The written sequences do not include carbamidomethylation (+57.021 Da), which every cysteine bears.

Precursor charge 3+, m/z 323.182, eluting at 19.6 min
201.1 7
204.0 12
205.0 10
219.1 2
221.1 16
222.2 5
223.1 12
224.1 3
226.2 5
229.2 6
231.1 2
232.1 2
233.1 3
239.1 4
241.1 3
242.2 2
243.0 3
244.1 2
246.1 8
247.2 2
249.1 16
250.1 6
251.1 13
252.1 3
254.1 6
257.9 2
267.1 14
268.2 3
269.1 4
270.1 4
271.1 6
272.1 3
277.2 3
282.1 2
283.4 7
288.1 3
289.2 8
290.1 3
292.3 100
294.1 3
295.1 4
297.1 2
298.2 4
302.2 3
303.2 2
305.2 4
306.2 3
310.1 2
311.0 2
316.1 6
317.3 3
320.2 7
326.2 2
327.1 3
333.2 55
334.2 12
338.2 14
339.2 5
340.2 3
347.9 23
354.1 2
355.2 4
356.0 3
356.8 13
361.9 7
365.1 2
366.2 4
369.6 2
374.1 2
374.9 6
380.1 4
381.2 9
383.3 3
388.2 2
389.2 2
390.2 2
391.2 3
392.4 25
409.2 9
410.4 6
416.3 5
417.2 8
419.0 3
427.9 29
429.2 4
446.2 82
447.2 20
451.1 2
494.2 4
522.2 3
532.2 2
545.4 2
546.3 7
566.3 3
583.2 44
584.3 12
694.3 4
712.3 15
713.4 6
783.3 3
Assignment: LAAEHLSAR (prob. 99%)
Modified residues: none | Matched intensity: 51% | From protein: Probable phosphate butyryltransferase (yqiS, P54530) | Location: 34-42 | Precursor neutral mass: 966.524 Da | Order not fixed by the main ion series: A8-R9
Assigned peaks: 292.3 y5²⁺, 446.2 y4, 333.2 y3, 583.2 y5, 427.9 y8²⁺, 392.4 y7²⁺, 347.9 y6-H2O²⁺, 447.2 y4 iso1, 712.3 y6, 356.8 y6²⁺, 584.3 y5 iso1, 246.1 y2, 713.4 y6 iso1, 522.2 b5

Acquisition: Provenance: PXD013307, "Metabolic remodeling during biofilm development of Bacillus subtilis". Sample origin: Bacillus subtilis subsp. subtilis NCIB 3610 = ATCC 6051 = DSM 10. Conditions of this sample: strain: NCIB 3610; material: pellicle biofilm cells; time: 32 h. The proteins were cleaved with trypsin. Fragmented using HCD. MS2 resolution: low (0.5 m/z tolerance).